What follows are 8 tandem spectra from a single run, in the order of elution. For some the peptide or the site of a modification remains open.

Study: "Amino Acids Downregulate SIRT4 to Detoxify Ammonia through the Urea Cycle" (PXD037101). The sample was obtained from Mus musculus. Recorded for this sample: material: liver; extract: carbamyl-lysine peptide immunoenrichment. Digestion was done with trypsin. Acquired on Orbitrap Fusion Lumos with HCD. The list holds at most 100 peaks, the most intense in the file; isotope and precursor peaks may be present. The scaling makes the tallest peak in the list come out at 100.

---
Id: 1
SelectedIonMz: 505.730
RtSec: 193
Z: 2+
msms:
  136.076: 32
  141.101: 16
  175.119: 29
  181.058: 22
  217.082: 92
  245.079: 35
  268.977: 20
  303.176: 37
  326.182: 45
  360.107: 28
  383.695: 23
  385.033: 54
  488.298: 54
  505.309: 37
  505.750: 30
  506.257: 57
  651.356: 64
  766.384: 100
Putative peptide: DEDYK(cam)QR (prob. 90%)
Peak labels: 136.076 -> immonium Y, 175.119 -> y1, 217.082 -> a2, 245.079 -> b2, 303.176 -> y2, 326.182 -> y4^2+, 360.107 -> b3, 383.695 -> y5^2+, 488.298 -> y3, 651.356 -> y4, 766.384 -> y5

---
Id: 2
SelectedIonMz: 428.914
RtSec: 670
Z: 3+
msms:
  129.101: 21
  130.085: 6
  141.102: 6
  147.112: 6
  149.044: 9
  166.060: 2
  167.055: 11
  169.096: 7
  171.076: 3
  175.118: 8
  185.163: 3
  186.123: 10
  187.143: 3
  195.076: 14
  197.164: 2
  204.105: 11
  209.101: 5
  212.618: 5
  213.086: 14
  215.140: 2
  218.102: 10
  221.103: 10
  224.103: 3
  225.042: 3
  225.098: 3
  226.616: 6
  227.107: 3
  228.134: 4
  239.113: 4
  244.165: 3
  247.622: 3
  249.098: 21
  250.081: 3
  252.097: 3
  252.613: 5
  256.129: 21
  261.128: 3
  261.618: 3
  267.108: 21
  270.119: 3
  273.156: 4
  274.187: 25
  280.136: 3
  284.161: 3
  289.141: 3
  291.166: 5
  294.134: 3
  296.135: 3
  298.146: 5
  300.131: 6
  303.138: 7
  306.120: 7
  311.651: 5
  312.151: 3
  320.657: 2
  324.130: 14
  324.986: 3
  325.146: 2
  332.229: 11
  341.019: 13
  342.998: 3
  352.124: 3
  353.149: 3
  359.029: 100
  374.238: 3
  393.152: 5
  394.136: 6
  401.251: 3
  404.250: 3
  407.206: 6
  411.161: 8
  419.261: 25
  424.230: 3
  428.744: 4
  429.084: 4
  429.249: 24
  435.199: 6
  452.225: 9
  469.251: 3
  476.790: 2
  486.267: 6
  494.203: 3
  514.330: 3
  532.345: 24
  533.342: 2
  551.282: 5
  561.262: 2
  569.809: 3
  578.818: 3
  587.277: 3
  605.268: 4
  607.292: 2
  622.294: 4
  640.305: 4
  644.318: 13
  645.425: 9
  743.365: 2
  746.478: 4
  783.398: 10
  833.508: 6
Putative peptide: KDAHSTLLSK(cam)K (prob. 90%)
Peak labels: 129.101 -> y1-H2O, 130.085 -> y1-NH3, 147.112 -> y1, 218.102 -> b4-NH3^2+, 226.616 -> b4^2+, 261.128 -> b5-H2O^2+, 261.618 -> b5-NH3^2+, 296.135 -> int. AHS, 311.651 -> b6-H2O^2+, 312.151 -> b6-H2O^2+ isotope, 320.657 -> b6^2+, 324.130 -> int. DAH, 332.229 -> y2, 401.251 -> y3-H2O, 411.161 -> int. DAHS, 419.261 -> y3, 424.230 -> a4, 435.199 -> b4-NH3, 452.225 -> b4, 514.330 -> y4-H2O, 532.345 -> y4, 569.809 -> b10^2+, 578.818 -> y10^2+, 622.294 -> b6-H2O, 640.305 -> b6, 645.425 -> y5, 746.478 -> y6, 833.508 -> y7

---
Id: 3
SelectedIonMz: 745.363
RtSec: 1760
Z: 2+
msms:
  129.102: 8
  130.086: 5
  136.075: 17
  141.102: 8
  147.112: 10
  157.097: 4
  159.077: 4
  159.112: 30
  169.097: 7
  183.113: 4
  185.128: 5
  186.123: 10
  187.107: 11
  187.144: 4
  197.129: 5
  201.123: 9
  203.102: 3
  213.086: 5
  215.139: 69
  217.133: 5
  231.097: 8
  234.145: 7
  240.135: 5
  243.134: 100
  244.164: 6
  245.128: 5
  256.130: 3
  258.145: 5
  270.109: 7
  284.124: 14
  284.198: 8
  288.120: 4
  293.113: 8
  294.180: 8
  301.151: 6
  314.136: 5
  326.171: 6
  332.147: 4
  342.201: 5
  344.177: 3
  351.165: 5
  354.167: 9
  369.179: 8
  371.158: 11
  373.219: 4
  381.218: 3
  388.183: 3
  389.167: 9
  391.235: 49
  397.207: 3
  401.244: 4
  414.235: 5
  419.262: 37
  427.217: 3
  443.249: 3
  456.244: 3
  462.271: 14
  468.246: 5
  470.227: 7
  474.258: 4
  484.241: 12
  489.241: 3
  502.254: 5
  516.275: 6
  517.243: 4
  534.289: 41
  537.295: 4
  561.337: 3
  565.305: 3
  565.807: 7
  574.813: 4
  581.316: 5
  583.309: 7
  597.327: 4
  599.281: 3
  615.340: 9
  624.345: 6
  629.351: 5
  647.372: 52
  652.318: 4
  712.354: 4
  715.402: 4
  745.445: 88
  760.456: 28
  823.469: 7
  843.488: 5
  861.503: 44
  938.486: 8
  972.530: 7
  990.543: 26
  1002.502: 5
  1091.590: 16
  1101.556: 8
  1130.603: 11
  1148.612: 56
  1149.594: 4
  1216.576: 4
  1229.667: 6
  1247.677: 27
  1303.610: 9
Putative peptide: SVSDYDGK(cam)LSSFK (prob. 40%)
Peak labels: 129.102 -> y1-H2O, 130.086 -> y1-NH3, 136.075 -> immonium Y, 147.112 -> y1, 159.112 -> a2, 169.097 -> b2-H2O, 187.107 -> b2, 256.130 -> b3-H2O, 294.180 -> y2, 371.158 -> b4-H2O, 381.218 -> y3, 389.167 -> b4, 468.246 -> y4, 652.318 -> y11^2+, 823.469 -> y7, 938.486 -> y8, 1101.556 -> y9, 1216.576 -> y10, 1303.610 -> y11

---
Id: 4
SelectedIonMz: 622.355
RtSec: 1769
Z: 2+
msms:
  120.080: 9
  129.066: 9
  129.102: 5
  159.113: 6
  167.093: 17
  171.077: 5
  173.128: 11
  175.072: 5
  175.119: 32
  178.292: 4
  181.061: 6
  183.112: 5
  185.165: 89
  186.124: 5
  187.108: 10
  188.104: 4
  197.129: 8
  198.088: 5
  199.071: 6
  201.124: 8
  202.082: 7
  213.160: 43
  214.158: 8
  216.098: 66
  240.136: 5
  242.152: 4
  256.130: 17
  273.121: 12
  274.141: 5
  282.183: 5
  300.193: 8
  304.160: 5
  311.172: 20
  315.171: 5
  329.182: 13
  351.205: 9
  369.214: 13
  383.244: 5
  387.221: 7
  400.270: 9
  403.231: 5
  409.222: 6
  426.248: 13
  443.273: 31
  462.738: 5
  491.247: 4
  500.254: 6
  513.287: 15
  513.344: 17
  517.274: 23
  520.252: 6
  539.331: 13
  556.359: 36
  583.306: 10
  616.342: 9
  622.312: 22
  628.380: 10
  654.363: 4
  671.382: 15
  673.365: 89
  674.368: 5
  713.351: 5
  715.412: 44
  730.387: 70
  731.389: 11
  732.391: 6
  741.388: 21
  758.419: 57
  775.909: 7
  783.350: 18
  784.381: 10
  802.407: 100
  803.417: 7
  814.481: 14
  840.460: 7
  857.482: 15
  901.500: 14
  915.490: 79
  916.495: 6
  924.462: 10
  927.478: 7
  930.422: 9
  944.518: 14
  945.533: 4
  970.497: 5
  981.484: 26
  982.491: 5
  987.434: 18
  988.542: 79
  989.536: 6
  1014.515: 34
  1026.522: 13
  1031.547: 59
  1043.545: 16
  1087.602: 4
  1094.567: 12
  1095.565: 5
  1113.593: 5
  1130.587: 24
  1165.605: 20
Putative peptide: LVSSVSDLPK(carb)R (prob. 90%)
Peak labels: 175.119 -> y1, 185.165 -> a2, 213.160 -> b2, 256.130 -> int. VSS-H2O, 274.141 -> int. VSS, 282.183 -> b3-H2O, 300.193 -> b3, 369.214 -> b4-H2O, 387.221 -> b4, 426.248 -> y3-NH3, 443.273 -> y3, 539.331 -> y4-NH3, 556.359 -> y4, 654.363 -> y5-NH3, 671.382 -> y5, 741.388 -> y6-NH3, 758.419 -> y6, 840.460 -> y7-NH3, 857.482 -> y7, 927.478 -> y8-NH3, 944.518 -> y8, 1014.515 -> y9-NH3, 1031.547 -> y9, 1113.593 -> y10-NH3

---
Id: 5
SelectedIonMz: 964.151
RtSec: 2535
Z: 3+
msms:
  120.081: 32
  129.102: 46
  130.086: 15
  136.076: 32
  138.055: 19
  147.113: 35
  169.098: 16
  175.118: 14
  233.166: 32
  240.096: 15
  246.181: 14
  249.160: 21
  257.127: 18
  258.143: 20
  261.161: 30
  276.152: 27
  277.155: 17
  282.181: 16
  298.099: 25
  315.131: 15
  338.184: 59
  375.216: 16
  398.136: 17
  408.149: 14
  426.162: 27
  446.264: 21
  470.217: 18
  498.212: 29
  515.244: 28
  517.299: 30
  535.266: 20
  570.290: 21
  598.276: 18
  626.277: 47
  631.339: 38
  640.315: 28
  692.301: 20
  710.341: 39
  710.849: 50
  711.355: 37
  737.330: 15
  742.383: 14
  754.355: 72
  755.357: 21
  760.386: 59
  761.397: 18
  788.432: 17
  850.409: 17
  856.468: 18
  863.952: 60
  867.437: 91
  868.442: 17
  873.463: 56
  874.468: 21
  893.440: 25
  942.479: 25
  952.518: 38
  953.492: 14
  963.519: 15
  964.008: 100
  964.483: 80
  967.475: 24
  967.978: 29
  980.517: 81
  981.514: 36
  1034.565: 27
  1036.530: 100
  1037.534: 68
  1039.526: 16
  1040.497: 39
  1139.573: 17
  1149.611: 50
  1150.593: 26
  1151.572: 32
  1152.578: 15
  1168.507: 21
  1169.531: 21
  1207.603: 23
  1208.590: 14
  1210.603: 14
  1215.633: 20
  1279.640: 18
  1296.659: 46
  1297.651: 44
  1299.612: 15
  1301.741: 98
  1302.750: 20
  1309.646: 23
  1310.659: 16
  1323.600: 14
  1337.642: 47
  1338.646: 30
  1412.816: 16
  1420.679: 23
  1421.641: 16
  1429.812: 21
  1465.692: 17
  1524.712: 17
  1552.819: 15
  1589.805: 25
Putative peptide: NPQREEIIGNGEQQFIYIENGDVVK at M+1 (prob. 98%)
Peak labels: 120.081 -> immonium F, 129.102 -> y1-H2O, 130.086 -> y1-NH3, 136.076 -> immonium Y, 147.113 -> y1, 246.181 -> y2, 315.131 -> int. GEQ, 517.299 -> y5, 631.339 -> y6, 737.330 -> b6-NH3, 742.383 -> y7-H2O, 754.355 -> b6, 755.357 -> b6 isotope, 760.386 -> y7, 850.409 -> b7-NH3, 867.437 -> b7, 868.442 -> b7 isotope, 873.463 -> y8, 874.468 -> y8 isotope, 952.518 -> a8, 980.517 -> b8, 981.514 -> b8 isotope, 1036.530 -> y9, 1037.534 -> y9 isotope, 1149.611 -> y10, 1151.572 -> b10, 1152.578 -> b10 isotope, 1208.590 -> b11, 1279.640 -> y11-NH3, 1296.659 -> y11, 1297.651 -> y11 isotope, 1309.646 -> a12, 1310.659 -> a12 isotope, 1337.642 -> b12, 1338.646 -> b12 isotope, 1465.692 -> b13, 1552.819 -> y13

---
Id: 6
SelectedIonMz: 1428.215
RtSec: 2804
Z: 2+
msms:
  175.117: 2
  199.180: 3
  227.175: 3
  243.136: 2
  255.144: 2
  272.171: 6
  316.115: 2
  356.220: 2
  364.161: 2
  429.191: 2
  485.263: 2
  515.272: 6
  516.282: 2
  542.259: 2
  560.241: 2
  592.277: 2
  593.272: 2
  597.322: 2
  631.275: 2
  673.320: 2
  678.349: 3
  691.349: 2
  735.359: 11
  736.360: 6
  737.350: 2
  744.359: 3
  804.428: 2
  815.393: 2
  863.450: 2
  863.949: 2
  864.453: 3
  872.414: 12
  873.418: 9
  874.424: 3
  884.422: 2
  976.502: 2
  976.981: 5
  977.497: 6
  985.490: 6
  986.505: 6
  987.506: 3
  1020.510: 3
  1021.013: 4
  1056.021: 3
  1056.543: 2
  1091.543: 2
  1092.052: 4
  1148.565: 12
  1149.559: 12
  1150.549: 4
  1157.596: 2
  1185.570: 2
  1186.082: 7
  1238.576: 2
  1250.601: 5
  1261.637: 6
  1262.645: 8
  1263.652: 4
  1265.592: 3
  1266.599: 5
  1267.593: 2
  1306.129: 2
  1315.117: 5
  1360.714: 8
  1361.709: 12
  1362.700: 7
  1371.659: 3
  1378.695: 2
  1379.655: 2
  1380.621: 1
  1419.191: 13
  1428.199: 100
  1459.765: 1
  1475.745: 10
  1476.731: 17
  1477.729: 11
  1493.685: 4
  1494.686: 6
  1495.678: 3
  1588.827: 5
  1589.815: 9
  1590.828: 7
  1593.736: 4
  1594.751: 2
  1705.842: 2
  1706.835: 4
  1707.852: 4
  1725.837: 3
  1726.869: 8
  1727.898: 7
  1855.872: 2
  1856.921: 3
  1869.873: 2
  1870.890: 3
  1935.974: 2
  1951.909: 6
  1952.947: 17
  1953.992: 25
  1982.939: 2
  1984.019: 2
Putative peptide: ILEEGMAASPEHIDVIYLHGYGWPR at M+2 (prob. 99%)
Peak labels: 175.117 -> y1, 199.180 -> a2, 227.175 -> b2, 255.144 -> y2-NH3, 272.171 -> y2, 316.115 -> int. EEG, 356.220 -> b3, 364.161 -> int. PEH, 485.263 -> b4, 515.272 -> y4, 673.320 -> b6, 678.349 -> y5, 735.359 -> y6, 736.360 -> y6 isotope, 744.359 -> b7, 815.393 -> b8, 863.450 -> y14^2+, 863.949 -> y14^2+ isotope, 864.453 -> y14^2+ 2nd isotope, 872.414 -> y7, 873.418 -> y7 isotope, 874.424 -> y7 2nd isotope, 884.422 -> b9-H2O, 976.502 -> y16^2+, 985.490 -> y8, 1148.565 -> y9, 1149.559 -> y9 isotope, 1261.637 -> y10, 1262.645 -> y10 isotope, 1263.652 -> y10 2nd isotope, 1265.592 -> b12, 1266.599 -> b12 isotope, 1267.593 -> b12 2nd isotope, 1360.714 -> y11, 1361.709 -> y11 isotope, 1475.745 -> y12, 1493.685 -> b14, 1494.686 -> b14 isotope, 1495.678 -> b14 2nd isotope, 1588.827 -> y13, 1705.842 -> b16, 1706.835 -> b16 isotope, 1707.852 -> b16 2nd isotope

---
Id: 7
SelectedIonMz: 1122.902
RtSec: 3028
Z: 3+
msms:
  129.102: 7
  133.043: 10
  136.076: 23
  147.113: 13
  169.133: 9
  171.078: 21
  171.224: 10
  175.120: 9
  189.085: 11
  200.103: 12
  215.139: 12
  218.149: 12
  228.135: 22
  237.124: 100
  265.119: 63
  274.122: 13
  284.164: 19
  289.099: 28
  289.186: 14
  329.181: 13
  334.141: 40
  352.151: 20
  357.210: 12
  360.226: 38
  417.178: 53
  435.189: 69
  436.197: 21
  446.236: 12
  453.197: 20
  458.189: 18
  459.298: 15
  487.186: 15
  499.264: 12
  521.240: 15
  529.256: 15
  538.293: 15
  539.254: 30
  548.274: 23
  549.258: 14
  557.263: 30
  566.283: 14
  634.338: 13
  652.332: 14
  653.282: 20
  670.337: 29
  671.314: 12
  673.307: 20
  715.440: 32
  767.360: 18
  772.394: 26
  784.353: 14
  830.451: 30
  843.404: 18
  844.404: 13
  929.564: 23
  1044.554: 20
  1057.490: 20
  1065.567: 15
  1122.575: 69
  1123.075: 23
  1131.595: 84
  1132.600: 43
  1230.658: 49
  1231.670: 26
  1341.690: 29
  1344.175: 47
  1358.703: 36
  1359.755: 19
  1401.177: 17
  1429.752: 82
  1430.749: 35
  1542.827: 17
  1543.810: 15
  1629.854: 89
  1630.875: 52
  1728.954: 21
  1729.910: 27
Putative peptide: TYSTINPTDGSVIC(cam)QVSLAQVSDVDK(cm)AVAAAK (prob. 35%)
Peak labels: 129.102 -> y1-H2O, 133.043 -> immonium C(cam), 136.076 -> immonium Y, 147.113 -> y1, 218.149 -> y2, 237.124 -> a2, 265.119 -> b2, 289.186 -> y3, 329.181 -> int. TIN, 334.141 -> b3-H2O, 352.151 -> b3, 357.210 -> int. K(cm)AV, 360.226 -> y4, 435.189 -> b4-H2O, 453.197 -> b4, 458.189 -> int. PTDGS, 459.298 -> y5, 548.274 -> b5-H2O, 566.283 -> b5, 1341.690 -> y13-H2O, 1344.175 -> y26^2+, 1401.177 -> y27^2+, 1543.810 -> y15, 1729.910 -> y17

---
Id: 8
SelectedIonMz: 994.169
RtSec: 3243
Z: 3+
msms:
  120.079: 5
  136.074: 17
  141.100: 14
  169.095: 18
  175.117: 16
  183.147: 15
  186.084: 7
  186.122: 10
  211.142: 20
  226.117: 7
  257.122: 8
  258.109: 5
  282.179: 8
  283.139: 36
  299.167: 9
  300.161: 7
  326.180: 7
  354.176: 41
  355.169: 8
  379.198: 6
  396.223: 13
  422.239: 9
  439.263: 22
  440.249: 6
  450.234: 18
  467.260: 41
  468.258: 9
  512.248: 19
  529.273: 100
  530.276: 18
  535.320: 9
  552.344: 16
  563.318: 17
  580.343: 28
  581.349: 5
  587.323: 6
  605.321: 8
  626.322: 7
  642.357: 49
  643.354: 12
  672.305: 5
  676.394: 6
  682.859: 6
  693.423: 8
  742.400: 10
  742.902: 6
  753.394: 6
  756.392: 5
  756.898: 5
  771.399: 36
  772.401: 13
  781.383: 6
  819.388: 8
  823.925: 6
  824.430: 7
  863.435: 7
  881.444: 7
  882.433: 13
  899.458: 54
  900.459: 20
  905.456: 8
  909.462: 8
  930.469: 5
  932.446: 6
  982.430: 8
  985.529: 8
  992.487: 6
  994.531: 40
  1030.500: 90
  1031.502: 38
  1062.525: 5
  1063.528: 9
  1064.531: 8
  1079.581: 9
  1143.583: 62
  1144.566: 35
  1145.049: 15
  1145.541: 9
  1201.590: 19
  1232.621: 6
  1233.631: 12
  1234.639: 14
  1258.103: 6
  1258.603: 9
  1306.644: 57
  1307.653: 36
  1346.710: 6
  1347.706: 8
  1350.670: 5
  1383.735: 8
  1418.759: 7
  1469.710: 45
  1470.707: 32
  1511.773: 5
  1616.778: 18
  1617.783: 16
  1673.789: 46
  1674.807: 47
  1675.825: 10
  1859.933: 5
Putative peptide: LPANALLGEENK(cam)GFYYLMQELPQER (prob. 90%)
Peak labels: 120.079 -> immonium F, 136.074 -> immonium Y, 141.100 -> int. PA-CO, 169.095 -> int. PA, 175.117 -> y1, 183.147 -> a2, 211.142 -> b2, 226.117 -> int. PQ, 257.122 -> int. ANA, 258.109 -> int. QE, 282.179 -> b3, 283.139 -> int. PAN, 354.176 -> int. PANA, 379.198 -> b4-NH3, 396.223 -> b4, 439.263 -> a5, 450.234 -> y7^2+, 467.260 -> b5, 512.248 -> y4-NH3, 529.273 -> y4, 530.276 -> y4 isotope, 563.318 -> b6-NH3, 580.343 -> b6, 581.349 -> b6 isotope, 642.357 -> y5, 643.354 -> y5 isotope, 676.394 -> b7-NH3, 682.859 -> b13^2+, 693.423 -> b7, 753.394 -> y6-H2O, 756.392 -> b14^2+, 756.898 -> b14^2+ isotope, 771.399 -> y6, 772.401 -> y6 isotope, 881.444 -> y7-H2O, 882.433 -> y7-NH3, 899.458 -> y7, 900.459 -> y7 isotope, 1030.500 -> y8, 1031.502 -> y8 isotope, 1143.583 -> y9, 1306.644 -> y10, 1307.653 -> y10 isotope, 1346.710 -> b13-H2O, 1347.706 -> b13-NH3, 1469.710 -> y11, 1470.707 -> y11 isotope, 1511.773 -> b14, 1616.778 -> y12, 1617.783 -> y12 isotope, 1673.789 -> y13